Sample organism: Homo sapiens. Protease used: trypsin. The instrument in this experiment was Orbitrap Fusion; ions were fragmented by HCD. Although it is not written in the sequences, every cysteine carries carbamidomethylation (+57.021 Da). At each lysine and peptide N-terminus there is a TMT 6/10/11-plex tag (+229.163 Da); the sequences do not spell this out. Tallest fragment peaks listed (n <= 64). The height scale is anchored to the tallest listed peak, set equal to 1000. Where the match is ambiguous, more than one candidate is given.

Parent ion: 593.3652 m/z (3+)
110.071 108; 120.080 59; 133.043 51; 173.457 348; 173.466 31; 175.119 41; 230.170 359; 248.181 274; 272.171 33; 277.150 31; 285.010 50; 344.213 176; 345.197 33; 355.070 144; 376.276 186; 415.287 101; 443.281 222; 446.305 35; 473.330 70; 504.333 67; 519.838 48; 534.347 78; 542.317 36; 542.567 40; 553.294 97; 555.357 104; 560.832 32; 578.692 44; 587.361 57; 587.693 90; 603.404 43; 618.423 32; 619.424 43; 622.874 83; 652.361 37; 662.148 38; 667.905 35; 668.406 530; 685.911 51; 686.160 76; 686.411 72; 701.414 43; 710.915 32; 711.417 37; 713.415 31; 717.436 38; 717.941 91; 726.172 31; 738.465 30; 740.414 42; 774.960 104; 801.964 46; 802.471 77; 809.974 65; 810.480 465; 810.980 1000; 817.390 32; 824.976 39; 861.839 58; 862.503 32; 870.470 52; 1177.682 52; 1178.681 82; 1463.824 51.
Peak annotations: 376.276 y1 +K, 534.347 y3 +GT, 446.305 y4++ +K, 519.838 y5++ +F, 555.357 y6++ +A, 668.406 y8++ +PE, 717.941 y9++ +V, 344.213 b1 +N, 443.281 b2 +V, 740.414 b5 +PEA, 622.874 b7++ +FK, 415.287 a2, 587.361 precursor-H2O+++, 587.693 precursor-NH3+++, 802.471 internal PEAFK, 120.080 Imm-F, 230.170 intact tag
Hits:
- NVPEAFKGTK: secure, 99%
Mods: only the fixed ones; Theoretical neutral mass: 1777.0707 Da; Explained intensity: 35%; Backbone bonds with an ion: 7 of 9; Precursor neutral mass: 1777.074 Da